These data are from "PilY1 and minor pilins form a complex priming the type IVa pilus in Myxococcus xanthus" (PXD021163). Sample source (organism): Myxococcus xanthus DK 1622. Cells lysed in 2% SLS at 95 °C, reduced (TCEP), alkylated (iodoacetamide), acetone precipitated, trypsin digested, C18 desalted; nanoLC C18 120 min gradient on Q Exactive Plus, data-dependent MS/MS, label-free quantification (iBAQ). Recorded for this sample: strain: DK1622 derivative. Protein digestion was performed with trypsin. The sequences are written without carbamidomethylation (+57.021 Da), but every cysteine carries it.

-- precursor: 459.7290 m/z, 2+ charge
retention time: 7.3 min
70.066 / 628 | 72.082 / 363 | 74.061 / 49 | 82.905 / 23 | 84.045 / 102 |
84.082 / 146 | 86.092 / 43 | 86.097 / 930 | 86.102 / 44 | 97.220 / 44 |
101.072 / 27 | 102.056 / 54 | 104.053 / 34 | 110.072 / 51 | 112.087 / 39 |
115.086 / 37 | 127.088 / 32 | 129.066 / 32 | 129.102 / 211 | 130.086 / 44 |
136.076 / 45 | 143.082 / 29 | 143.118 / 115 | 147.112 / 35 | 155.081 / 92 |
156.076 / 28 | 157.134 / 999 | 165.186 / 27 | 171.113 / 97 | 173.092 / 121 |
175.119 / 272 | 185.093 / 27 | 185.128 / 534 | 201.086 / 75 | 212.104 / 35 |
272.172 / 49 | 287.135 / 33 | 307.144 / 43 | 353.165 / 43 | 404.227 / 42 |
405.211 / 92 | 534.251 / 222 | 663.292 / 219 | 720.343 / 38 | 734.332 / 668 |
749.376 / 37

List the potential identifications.
ALAEETER
Reliability: 0.99

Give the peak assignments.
{"imm T": 74.061, "imm E-H2O": 84.045, "imm L/I": 86.097, "imm E": 102.056, "imm R-NH3": 112.087, "a(2)": 157.134, "int AE-CO": 173.092, "y(1)": 175.119, "b(2)": 185.128, "int AE": 201.086, "y(2)-NH3": 287.135, "y(3)": 405.211, "y(4)": 534.251, "y(5)": 663.292, "y(6)": 734.332}